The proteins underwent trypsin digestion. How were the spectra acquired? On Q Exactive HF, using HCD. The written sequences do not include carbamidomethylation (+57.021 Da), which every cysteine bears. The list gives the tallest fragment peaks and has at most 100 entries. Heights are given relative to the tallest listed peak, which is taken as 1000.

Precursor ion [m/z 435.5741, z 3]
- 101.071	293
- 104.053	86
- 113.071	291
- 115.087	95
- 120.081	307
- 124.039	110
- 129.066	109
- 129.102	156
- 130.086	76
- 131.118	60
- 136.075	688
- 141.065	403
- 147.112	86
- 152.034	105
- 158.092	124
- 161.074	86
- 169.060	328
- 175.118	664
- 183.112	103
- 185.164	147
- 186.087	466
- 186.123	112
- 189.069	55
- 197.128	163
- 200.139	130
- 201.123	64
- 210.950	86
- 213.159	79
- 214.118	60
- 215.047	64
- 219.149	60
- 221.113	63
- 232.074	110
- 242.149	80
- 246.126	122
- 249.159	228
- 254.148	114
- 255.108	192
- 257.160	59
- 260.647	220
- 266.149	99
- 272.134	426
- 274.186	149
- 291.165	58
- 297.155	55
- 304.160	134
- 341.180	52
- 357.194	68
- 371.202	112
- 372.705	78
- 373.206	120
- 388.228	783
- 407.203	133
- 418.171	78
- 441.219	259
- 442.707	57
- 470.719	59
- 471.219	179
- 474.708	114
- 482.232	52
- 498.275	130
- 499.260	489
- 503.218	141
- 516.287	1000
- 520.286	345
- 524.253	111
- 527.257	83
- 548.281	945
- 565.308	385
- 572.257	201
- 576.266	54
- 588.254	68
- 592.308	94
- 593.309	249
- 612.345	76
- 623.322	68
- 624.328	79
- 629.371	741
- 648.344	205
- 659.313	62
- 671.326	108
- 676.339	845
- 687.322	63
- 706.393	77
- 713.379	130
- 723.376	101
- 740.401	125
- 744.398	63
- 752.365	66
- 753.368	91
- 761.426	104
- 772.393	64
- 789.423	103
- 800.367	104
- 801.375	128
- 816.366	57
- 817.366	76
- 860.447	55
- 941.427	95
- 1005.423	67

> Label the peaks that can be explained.
175.118 → y1 +R
274.186 → y2 +V
388.228 → y3 +N
516.287 → y4 +Q
629.371 → y5 +L
272.134 → b2 +DR
548.281 → b4 +YL
676.339 → b5 +Q
789.423 → b6 +L
158.092 → y1-NH3
257.160 → y2-NH3
371.202 → y3-NH3
498.275 → y4-H2O
499.260 → y4-NH3
612.345 → y5-NH3
740.401 → y6-NH3
255.108 → b2-NH3
418.171 → b3-NH3
659.313 → b5-NH3
772.393 → b6-NH3
407.203 → a3
520.286 → a4
648.344 → a5
761.426 → a6
186.123 → internal-NV-CO
214.118 → internal-NV
242.149 → internal-LQ
101.071 → Q immonium
136.075 → Y immonium

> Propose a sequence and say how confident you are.
DRYLQLQNVR
Assignment confidence: 0.99

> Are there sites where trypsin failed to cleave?
1, C-terminal to R2.

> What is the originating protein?
Photosynthetic NDH subunit of lumenal location 1, chloroplastic (PNSL1, O80634, Arabidopsis thaliana), residues 120 to 129 (other genes whose proteins hold it: 2).

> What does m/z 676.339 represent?
The peak at m/z 676.339 comes from b5, that is, the first 5 residues (DRYLQ), charge 1+.